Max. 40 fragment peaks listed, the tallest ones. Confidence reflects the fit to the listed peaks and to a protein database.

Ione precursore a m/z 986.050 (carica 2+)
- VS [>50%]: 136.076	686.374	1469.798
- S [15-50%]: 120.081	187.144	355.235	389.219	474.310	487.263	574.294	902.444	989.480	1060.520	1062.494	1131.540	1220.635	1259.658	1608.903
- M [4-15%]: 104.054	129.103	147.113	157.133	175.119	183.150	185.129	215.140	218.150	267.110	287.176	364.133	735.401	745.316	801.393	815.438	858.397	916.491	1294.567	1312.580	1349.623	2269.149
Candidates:
1. AILGFPITEITQLSPGASR 99%
Mods: none
Formula: C89H147N23O27
Theoretical neutral mass: 1970.0837 Da
Cleavages seen: 9 of 18
Protein match: Formate-dependent phosphoribosylglycinamide formyltransferase (purT, P39771)
Protein positions: 298-316
Organism: Bacillus subtilis
Observed mass: 1970.085 Da
Residues the ladder does not order: A1-I2, L3-G4, P6-I7, T8-I10, Q12-L13, P15-S18
What each peak is: 1469.798 [y14], 120.081 [imm F], 487.263 [y5], 574.294 [y6], 1259.658 [y12], 355.235 [b4], 185.129 [b2], 916.491 [y9], 157.133 [a2], 815.438 [y8], 735.401 [y14^2], 175.119 [y1]

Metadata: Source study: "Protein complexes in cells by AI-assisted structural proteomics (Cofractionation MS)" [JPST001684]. Organism(s): Bacillus subtilis subsp. subtilis str. 168. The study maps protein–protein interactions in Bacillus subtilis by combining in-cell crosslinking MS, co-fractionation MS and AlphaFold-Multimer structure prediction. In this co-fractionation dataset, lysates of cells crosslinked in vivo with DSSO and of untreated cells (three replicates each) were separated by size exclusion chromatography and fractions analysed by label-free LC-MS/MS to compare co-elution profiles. Sample details: strain: 168. The digest was prepared with trypsin. Instrument | Q Exactive.